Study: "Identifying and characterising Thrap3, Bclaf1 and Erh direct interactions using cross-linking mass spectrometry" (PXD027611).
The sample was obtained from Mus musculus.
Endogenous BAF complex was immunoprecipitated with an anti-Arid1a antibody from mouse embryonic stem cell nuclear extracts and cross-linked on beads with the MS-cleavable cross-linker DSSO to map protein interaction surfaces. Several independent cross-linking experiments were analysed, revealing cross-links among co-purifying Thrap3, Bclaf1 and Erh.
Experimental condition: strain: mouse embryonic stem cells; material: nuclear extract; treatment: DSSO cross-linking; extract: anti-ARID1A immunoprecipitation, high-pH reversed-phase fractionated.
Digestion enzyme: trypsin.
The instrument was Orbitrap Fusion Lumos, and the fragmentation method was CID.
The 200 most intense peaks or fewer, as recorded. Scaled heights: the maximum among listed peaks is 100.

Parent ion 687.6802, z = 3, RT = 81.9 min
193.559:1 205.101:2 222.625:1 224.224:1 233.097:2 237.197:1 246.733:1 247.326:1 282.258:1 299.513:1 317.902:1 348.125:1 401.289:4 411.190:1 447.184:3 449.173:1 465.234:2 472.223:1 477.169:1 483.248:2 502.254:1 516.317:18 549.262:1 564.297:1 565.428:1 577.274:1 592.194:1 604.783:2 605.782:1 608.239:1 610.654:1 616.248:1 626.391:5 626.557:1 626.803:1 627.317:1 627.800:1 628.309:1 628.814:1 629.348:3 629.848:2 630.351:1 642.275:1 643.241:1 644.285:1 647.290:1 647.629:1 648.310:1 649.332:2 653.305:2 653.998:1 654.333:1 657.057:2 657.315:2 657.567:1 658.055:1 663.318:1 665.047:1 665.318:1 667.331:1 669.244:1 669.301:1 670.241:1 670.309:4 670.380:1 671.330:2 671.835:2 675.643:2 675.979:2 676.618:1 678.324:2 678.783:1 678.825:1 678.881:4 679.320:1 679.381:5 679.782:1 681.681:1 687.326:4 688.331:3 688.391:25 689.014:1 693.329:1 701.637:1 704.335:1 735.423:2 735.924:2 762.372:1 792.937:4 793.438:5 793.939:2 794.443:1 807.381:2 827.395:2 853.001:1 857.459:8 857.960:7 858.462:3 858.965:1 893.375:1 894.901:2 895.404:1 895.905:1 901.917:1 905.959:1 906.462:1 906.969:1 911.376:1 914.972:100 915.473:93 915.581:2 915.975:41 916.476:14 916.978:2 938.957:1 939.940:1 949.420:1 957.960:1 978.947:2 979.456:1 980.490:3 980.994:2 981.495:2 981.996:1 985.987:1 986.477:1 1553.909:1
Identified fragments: a2 at 205.101, b2 at 233.097, b3 at 348.125, a4 at 449.173, b4 at 477.169, b5 at 592.194, y10 2+ at 629.348, y10 2+ isotope at 629.848, y10 2+ 2nd isotope at 630.351, y16 3+ at 653.998, y16 3+ isotope at 654.333, y11 2+ at 678.881, y11 2+ isotope at 679.381, precursor-H2O 3+ at 681.681, y12 2+ at 735.423, y12 2+ isotope at 735.924, y13 2+ at 792.937, y13 2+ isotope at 793.438, y13 2+ 2nd isotope at 793.939, y13 2+ 3rd isotope at 794.443, y14 2+ at 857.459, y14 2+ isotope at 857.960, y14 2+ 2nd isotope at 858.462, y14 2+ 3rd isotope at 858.965, y15-H2O 2+ at 905.959, y15-NH3 2+ at 906.462, y15-NH3 2+ isotope at 906.969, y15 2+ at 914.972, y15 2+ isotope at 915.473, y15 2+ 2nd isotope at 915.975, y15 2+ 3rd isotope at 916.476, b16 2+ at 957.960, y16 2+ at 980.490, y16 2+ isotope at 980.994, y16 2+ 2nd isotope at 981.495, y16 2+ 3rd isotope at 981.996
Sequences that fit:
1. TMDEDIVIQQDDEIRLK: very high
Mods: none
Monoisotopic mass: 2060.0096 Da
Precursor error: +4.5 ppm
Intensity explained: 67%
Species: Mus musculus
Observed mass: 2060.019 Da
Order not shown by the fragments: I8-L16